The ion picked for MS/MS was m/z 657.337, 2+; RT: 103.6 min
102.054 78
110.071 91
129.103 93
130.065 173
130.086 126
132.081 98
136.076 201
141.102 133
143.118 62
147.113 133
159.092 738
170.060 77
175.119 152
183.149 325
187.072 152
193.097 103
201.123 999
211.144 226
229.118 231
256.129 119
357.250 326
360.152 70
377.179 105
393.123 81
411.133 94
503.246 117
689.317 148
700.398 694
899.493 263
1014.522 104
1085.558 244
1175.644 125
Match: DIADAQPLISDR (99%)
Elemental formula: C55H92N16O21; Calculated mass: 1312.6623 Da; Intensity explained: 53%; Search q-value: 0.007; Protein's organism: Mytilus galloprovincialis; Observed mass: 1312.659 Da; Residues the ladder does not order: D1-I2, A5-Q6, P7-I9, S10-D11
Labelled peaks: {"175.119": "y(1)", "183.149": "PL-CO internal", "187.072": "AD internal", "201.123": "a(2)", "211.144": "PL internal", "229.118": "b(2)", "360.152": "y(3)-NH3", "377.179": "y(3)", "700.398": "y(6)", "899.493": "y(8)", "1014.522": "y(9)", "1085.558": "y(10)"}

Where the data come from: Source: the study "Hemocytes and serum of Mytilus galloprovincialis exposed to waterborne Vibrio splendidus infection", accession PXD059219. The sample comes from Mytilus galloprovincialis. Sample details: run type: fraction series; material: hemocytes; tmt mix: 5 control and 5 Vibrio splendidus infected pools; fraction: high pH fraction 1. Protease: trypsin. MS used: LTQ Orbitrap Elite.